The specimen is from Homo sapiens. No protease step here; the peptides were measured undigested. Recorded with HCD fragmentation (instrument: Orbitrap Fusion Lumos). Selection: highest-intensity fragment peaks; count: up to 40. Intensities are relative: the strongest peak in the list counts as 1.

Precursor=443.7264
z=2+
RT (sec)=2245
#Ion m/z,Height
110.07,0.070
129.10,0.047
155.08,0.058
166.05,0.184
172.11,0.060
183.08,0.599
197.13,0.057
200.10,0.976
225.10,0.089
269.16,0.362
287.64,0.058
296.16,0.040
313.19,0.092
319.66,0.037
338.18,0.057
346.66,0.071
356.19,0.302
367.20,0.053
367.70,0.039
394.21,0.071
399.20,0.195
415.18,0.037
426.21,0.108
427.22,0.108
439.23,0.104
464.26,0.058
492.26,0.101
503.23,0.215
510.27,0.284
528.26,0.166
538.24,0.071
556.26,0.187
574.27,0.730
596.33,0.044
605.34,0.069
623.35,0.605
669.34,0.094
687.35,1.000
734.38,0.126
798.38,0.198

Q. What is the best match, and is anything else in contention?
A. {"AQLAM[Oxidation]SHL": "almost certain"}

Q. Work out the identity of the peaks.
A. immonium H = 110.07 | a2 = 172.11 | b2-NH3 = 183.08 | b2 = 200.10 | SH internal = 225.10 | y2 = 269.16 | y5^2 = 287.64 | b3-NH3 = 296.16 | b3 = 313.19 | y3-H2O = 338.18 | y3 = 356.19 | y7-H2O^2 = 399.20 | y4-CH4SO = 439.23 | y4 = 503.23 | y5-CH4SO = 510.27 | y5-H2O = 556.26 | y5 = 574.27 | y6-CH4SO = 623.35 | y6-H2O = 669.34 | y6 = 687.35 | y7-NH3 = 798.38

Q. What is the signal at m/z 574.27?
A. Peak m/z 574.27 -> y5: the last 5 residues (AMSHL), charge 1+.

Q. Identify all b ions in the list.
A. b2 and b3.

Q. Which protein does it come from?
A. Polypyrimidine tract-binding protein 1 (PTBP1, P26599), residues 413 to 420.

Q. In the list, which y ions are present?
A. y2, y3, y4, y5 and y6.